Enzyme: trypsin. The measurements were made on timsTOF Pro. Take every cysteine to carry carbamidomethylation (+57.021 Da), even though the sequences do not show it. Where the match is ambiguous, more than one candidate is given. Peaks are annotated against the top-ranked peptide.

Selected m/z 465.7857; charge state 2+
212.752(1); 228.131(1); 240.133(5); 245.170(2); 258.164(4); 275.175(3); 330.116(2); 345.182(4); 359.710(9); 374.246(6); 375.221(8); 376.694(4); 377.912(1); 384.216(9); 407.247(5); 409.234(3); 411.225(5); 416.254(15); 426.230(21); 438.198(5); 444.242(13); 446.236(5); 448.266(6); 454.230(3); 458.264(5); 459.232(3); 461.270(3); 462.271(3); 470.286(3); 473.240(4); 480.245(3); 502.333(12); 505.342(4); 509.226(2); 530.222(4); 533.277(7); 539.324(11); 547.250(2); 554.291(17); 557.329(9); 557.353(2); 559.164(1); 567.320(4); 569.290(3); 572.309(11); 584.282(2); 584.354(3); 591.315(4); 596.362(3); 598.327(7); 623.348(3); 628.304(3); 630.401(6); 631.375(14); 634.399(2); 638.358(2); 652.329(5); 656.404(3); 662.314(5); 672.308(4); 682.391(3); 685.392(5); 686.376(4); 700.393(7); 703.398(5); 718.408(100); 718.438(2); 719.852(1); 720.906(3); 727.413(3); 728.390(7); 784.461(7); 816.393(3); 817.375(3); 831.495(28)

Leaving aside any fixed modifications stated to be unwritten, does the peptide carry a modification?
No modifications to list.

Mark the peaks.
275.175 [y2 +QK] | 374.246 [y3 +V] | 502.333 [y4 +K] | 631.375 [y5 +E] | 718.408 [y6 +S] | 359.710 [y6²⁺] | 831.495 [y7 +L] | 416.254 [y7²⁺] | 557.329 [b5] | 656.404 [b6 +V] | 784.461 [b7 +Q] | 700.393 [y6-H2O] | 407.247 [y7-H2O²⁺] | 411.225 [b4-H2O] | 539.324 [b5-H2O] | 384.216 [b7-NH3²⁺] | 458.264 [int(LSEK)]

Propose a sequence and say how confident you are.
VLSEKVQK (confidence 0.99)

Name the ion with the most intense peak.
At m/z 718.408 the ion is y6, which denotes the last 6 residues (SEKVQK), charge 1+.

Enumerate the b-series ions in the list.
b5, b6 and b7.

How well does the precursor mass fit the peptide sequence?
A theoretical m/z of 465.7846 puts the error at +2.4 ppm.